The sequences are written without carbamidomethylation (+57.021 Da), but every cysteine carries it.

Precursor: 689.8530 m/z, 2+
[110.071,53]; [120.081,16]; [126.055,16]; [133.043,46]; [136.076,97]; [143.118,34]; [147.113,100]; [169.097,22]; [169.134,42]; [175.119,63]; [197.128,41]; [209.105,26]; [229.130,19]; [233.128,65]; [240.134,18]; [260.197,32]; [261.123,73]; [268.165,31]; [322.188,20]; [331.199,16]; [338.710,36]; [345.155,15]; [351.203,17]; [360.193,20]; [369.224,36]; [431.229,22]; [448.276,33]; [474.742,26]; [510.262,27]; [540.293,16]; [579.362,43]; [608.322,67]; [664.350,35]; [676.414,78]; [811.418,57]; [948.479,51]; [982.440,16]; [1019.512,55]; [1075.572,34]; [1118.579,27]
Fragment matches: immonium H = 110.07, immonium F = 120.08, immonium Y = 136.08, y1 = 147.11, int(PV-CO) = 169.13, int(PV) = 197.13, int(AH) = 209.11, a2 = 233.13, y2 = 260.20, b2 = 261.12, int(PVA) = 268.17, b3 = 360.19, b4 = 431.23, y4 = 448.28, y8^2 = 474.74, y9^2 = 510.26, y11^2 = 608.32, y6 = 664.35, y7 = 811.42, y8 = 948.48, y9 = 1019.51, y10 = 1118.58
Candidate peptides:
1. YPVAHFTDSTLK | 0.99
PTMs: none; Intensity explained: 65%; Cleavages seen: 9 of 11; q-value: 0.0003; From protein: Serpin family G member 1 (SERPING1, A0A8P0NZC4); Taxon: Canis lupus; Measured neutral mass: 1377.691 Da; Order not shown by the fragments: T7-D8, S9-T10

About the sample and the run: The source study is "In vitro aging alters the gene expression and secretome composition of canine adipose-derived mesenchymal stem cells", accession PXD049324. The sample comes from Canis lupus familiaris. Proteolysis: trypsin. The data come from Q Exactive Plus.